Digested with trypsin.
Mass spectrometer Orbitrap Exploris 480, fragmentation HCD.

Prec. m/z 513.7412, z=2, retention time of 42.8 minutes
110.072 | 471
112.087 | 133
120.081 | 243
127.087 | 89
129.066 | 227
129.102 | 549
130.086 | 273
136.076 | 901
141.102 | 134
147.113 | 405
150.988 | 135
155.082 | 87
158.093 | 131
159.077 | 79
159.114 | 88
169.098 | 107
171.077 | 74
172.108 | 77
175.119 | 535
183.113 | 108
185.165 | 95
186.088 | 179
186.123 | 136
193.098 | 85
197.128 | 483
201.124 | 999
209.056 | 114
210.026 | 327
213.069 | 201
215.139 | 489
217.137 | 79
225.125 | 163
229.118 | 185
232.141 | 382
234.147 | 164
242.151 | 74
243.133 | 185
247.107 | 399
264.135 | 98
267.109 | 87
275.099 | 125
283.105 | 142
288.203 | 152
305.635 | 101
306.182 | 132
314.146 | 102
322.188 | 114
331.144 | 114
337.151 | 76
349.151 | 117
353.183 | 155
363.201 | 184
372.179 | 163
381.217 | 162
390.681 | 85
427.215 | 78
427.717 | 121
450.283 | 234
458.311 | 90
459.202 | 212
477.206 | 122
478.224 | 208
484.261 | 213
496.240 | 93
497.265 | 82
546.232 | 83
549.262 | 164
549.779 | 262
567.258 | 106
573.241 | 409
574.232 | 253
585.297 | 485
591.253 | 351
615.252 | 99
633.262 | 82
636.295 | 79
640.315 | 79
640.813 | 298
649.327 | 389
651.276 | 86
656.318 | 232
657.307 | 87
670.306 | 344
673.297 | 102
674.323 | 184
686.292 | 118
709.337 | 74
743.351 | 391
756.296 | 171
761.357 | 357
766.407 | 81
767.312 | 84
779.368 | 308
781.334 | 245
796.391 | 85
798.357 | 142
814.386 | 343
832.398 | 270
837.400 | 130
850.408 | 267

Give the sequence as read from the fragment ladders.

The precursor, m/z 513.7412 with charge state 2+, has neutral mass 1025.468 Da.

y ions read from the C-terminal end; the starting point is water plus a proton (19.018):
y1 147.113: +128.095 = K
y2 234.147: +87.034 = S
y3 381.217: +147.070 = F
y4 496.240: +115.023 = D
y6 670.306: +174.066 = possibly S + S
y7 798.357: +128.051 = Q
Beyond the last y ion, up to the whole peptide (MH+): 228.12 = a gap consistent with D + L/I, or E + V

These steps get as far as [228.12 Da]Q[174.066 Da]DFSK, leaving the gaps open.

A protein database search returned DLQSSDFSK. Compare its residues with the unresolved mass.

228.12: DL, 228.111 by calculation
174.066: SS, 174.064 by calculation
Whole peptide: calculated 1025.467 Da, measured 1025.468.

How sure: 99%
Marked peaks:
* 120.081 = imm F
* 129.102 = y1-H2O
* 130.086 = y1-NH3
* 147.113 = y1
* 201.124 = a2
* 229.118 = b2
* 234.147 = y2
* 363.201 = y3-H2O
* 381.217 = y3
* 390.681 = y7-H2O²⁺
* 478.224 = y4-H2O
* 496.240 = y4
* 670.306 = y6
* 781.334 = y7-NH3
* 798.357 = y7